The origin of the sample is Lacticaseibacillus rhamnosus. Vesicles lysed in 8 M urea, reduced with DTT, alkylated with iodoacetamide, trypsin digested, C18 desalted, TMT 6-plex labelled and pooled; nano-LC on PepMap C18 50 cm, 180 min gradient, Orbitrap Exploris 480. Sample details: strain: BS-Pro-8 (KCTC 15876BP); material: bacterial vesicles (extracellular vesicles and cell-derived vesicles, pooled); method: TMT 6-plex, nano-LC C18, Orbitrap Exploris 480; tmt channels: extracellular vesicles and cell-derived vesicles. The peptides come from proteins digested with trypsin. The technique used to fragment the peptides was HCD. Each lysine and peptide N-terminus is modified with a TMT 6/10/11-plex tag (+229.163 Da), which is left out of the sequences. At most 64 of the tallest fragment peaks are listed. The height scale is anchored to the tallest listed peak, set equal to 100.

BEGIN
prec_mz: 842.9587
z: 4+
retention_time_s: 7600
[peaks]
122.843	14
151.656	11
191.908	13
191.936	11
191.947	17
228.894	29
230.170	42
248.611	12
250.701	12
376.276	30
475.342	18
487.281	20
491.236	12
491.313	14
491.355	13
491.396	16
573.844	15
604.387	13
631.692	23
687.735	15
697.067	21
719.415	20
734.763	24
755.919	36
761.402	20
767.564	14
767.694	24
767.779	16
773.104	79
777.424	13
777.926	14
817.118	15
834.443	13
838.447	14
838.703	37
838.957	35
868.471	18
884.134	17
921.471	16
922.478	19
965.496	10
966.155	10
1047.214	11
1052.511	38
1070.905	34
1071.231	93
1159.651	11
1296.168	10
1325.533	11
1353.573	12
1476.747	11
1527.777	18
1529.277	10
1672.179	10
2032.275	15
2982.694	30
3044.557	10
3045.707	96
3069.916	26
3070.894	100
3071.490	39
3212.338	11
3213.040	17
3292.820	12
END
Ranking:
#1 DTIKTEEEMKPVLDMSDDEVK 99%
Calculated mass: 3367.7914 Da
Bonds covered: 11 of 20
Protein: Uncharacterized protein (BWR10_11775, A0A0E3CPJ0)
Species: Lacticaseibacillus rhamnosus
Ion assignments: 376.28 = y1; 475.34 = y2; 604.39 = y3; 719.42 = y4; 834.44 = y5; 921.47 = y6; 1052.51 = y7; 1476.75 = y11; 573.84 = b6^2; 631.69 = b10^3; 697.07 = b12^3; 734.76 = b13^3; 773.10 = b14^3; 884.13 = b17^3; 922.48 = b18^3; 965.50 = b19^3; 838.45 = p-18^4; 838.70 = p-17^4; 230.17 = tag ion; 838.96 = p-17^4 isotope